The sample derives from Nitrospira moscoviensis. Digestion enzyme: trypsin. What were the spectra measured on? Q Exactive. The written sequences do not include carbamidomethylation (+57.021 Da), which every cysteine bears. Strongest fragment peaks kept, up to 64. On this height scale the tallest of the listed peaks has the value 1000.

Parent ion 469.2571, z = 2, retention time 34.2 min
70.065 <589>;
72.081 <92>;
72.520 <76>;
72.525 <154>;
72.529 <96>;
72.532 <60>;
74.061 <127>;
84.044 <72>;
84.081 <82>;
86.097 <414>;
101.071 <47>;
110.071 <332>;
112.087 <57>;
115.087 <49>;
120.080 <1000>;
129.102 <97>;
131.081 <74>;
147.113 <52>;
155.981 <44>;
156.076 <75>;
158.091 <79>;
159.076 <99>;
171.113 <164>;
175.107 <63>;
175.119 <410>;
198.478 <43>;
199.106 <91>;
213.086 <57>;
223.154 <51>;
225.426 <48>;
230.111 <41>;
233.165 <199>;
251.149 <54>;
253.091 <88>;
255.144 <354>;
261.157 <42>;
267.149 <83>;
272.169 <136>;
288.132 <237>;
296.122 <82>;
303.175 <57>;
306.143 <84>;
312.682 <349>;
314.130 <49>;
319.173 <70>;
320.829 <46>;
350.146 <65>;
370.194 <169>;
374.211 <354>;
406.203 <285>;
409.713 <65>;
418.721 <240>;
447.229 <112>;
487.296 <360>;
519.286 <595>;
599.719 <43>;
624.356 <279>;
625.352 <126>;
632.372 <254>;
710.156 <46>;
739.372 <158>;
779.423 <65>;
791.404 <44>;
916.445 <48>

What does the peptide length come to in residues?
Number of residues: 9.

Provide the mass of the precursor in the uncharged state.
In daltons, 936.500, from (m/z − 1.00728) × 2.

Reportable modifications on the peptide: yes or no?
Negative.

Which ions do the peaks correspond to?
175.12 (y1) | 319.17 (y3) | 406.20 (y4) | 519.29 (y5) | 632.37 (y6) | 159.08 (b2) | 306.14 (b3) | 158.09 (y1-NH3) | 288.13 (b3-H2O) | 131.08 (a2) | 86.10 (imm(L/I)) | 112.09 (imm(R-NH3)) | 120.08 (imm(F))

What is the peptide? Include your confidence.
ASFIISGSR, confident